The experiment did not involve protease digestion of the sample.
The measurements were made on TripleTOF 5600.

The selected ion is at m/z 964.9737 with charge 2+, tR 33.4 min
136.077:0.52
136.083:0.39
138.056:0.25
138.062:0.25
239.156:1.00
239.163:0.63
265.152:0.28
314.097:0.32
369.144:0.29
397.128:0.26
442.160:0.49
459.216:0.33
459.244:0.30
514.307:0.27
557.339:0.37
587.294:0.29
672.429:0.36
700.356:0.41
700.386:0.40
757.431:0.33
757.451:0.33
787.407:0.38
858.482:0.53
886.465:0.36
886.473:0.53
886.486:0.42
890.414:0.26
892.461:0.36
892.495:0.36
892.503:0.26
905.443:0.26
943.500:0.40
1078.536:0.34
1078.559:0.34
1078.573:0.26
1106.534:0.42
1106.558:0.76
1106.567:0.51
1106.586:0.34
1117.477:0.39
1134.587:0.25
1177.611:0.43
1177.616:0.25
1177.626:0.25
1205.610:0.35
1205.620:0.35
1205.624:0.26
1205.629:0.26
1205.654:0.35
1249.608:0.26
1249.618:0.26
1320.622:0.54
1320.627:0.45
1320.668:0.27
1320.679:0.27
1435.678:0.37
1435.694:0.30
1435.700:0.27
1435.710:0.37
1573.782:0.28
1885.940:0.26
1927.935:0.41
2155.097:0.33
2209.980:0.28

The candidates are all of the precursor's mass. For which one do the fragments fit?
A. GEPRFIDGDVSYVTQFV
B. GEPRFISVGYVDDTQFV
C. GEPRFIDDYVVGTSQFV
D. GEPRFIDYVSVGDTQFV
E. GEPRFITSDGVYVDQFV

Which one? B, GEPRFISVGYVDDTQFV. For the b and y ions, the match counts are 4 for A, 10 for B, 3 for C, 5 for D and 3 for E.

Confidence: 99%
Identified fragments: [(265.15, "y2"), (587.29, "b5"), (700.39, "b6"), (787.41, "b7"), (886.47, "b8"), (943.50, "b9"), (1106.57, "b10"), (1205.63, "b11"), (1320.67, "b12"), (1435.68, "b13"), (858.48, "a8"), (1078.57, "a10"), (136.08, "Y immonium")]